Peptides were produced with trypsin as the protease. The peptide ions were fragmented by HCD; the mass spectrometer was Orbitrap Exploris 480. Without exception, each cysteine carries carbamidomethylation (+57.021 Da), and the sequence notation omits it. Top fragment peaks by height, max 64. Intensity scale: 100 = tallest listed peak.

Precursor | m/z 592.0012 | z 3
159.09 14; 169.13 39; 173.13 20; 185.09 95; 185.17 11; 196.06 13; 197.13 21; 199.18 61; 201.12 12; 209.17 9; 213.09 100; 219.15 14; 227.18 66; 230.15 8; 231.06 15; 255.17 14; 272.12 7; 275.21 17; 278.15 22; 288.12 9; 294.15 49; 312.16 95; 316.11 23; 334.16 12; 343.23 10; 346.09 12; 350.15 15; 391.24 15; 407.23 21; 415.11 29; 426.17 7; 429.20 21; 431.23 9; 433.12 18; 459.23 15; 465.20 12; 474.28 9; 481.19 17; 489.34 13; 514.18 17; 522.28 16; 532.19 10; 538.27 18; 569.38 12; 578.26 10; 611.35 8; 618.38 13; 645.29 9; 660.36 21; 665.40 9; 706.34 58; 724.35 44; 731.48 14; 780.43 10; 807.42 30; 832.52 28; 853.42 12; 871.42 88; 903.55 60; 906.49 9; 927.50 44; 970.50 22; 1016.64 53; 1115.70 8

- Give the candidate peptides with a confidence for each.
  1. ILDDDSVIATLETLKK (99%)

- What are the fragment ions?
  199.18 a(2)
209.17 b(2)-H2O
227.18 b(2)
275.21 y(2)
343.23 internal TLK
346.09 internal DDD
433.12 internal DDDS
489.34 y(4)
618.38 y(5)
832.52 y(7)
903.55 y(8)
1016.64 y(9)
1115.70 y(10)
Probably co-isolated: DPVFWMIM(ox)K, 2+, precursor 591.79. Ions: b(2) 213.09, y(2) 294.15, b(3) 312.16, y(3) 407.23, y(4) 538.27, y(5) 724.35, y(6) 871.42, y(7) 970.50